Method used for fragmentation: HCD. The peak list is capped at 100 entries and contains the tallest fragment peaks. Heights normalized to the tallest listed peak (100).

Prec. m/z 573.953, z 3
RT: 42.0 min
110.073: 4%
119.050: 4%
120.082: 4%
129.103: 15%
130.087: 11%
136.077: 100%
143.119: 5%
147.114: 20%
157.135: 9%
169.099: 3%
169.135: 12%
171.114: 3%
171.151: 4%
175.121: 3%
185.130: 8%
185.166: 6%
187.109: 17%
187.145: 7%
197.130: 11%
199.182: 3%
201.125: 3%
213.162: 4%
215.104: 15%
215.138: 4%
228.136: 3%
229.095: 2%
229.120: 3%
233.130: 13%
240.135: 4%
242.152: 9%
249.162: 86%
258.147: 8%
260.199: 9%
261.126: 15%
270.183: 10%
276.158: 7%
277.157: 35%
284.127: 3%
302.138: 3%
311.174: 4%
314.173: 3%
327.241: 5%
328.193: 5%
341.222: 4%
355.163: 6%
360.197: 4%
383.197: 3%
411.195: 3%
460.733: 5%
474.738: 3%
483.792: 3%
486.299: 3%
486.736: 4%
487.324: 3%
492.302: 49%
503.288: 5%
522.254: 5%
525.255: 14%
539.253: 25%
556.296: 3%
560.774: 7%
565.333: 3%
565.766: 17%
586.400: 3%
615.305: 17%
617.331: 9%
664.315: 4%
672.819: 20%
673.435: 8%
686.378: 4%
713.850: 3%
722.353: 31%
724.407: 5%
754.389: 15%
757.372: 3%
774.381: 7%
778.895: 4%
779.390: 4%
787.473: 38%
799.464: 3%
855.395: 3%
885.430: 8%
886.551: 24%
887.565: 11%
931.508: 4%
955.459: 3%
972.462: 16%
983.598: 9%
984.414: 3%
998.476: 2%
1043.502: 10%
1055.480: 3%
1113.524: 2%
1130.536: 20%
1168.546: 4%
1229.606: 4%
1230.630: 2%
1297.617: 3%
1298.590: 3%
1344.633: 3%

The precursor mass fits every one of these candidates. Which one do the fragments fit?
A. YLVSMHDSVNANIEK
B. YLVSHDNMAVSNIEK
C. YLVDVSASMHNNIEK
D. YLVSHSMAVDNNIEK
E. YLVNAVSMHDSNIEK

C, that is, YLVDVSASMHNNIEK. b and y ions with a match: 8 for A, 11 for B, 19 for C, 10 for D and 10 for E.

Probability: 99%
Peak labels:
m/z 147.114: y1
m/z 276.158: y2
m/z 503.288: y4
m/z 617.331: y5
m/z 754.389: y6
m/z 885.430: y7
m/z 972.462: y8
m/z 486.736: y8^2+
m/z 1043.502: y9
m/z 522.254: y9^2+
m/z 1130.536: y10
m/z 565.766: y10^2+
m/z 1229.606: y11
m/z 615.305: y11^2+
m/z 1344.633: y12
m/z 672.819: y12^2+
m/z 722.353: y13^2+
m/z 778.895: y14^2+
m/z 277.157: b2
m/z 129.103: y1-H2O
m/z 130.087: y1-NH3
m/z 258.147: y2-H2O
m/z 713.850: b13-H2O^2+
m/z 249.162: a2
m/z 169.099: VS-H2O internal
m/z 185.166: LV-CO internal
m/z 187.109: VS internal
m/z 213.162: LV internal
m/z 215.104: VD internal
m/z 228.136: NI internal
m/z 229.095: NN internal
m/z 284.127: DVS-H2O internal
m/z 302.138: DVS internal
m/z 314.173: VDV internal
m/z 110.073: immonium H
m/z 136.077: immonium Y
m/z 779.390: y14^2+ isotope